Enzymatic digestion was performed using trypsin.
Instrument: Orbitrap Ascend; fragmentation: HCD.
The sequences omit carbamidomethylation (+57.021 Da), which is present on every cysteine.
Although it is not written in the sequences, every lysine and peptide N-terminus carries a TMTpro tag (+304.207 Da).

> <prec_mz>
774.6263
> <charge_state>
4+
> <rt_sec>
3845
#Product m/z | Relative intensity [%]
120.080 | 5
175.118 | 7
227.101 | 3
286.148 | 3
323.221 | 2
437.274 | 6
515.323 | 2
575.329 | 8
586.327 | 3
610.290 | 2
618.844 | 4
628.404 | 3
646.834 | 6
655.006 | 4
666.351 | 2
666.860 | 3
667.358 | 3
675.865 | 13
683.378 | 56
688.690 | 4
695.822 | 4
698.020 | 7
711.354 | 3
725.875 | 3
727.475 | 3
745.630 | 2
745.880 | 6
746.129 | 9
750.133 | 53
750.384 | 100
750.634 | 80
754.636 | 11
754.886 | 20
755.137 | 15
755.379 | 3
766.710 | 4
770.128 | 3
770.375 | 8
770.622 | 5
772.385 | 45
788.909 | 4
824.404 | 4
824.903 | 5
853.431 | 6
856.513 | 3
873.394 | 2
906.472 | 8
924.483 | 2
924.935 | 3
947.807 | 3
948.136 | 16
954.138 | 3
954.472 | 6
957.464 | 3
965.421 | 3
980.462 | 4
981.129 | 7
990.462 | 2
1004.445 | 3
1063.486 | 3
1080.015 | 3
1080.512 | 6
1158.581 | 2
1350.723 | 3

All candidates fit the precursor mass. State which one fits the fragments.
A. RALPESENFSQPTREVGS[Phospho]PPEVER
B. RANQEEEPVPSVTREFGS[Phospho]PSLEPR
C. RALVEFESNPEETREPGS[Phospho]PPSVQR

C: RALVEFESNPEETREPGS[Phospho]PPSVQR. Matching b and y ions: 2 for A, 1 for B and 16 for C.

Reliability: high
Interpreted peaks:
ion	m/z
F immonium	120.08
y1	175.12
y2-NH3	286.15
b3(2+)	323.22
b5(2+)	437.27
b2-NH3	515.32
b7(2+)	575.33
y5	586.33
b8(2+)	618.84
b3-NH3	628.40
y12-H3PO4(2+)	646.83
b14(3+)	655.01
y6-NH3	666.35
b9-H2O(2+)	666.86
b9-NH3(2+)	667.36
b9(2+)	675.87
y6	683.38
y12(2+)	695.82
b15(3+)	698.02
y13-H3PO4(2+)	711.35
b4-NH3	727.48
p-H3PO4(4+)	750.13
p-H3PO4(4+)+i	750.38
p-H3PO4(4+)+2i	750.63
p-H2O(4+)	770.13
p-NH3(4+)	770.38
p-NH3(4+)+i	770.62
b11(2+)	788.91
y15-H3PO4(2+)	824.40
y15-H3PO4(2+)+i	824.90
b12(2+)	853.43
b5-NH3	856.51
y15(2+)	873.39
y9-H3PO4	906.47
y17-H3PO4(2+)	924.94
y17-NH3(2+)	965.42
y9	1004.45
b9	1350.72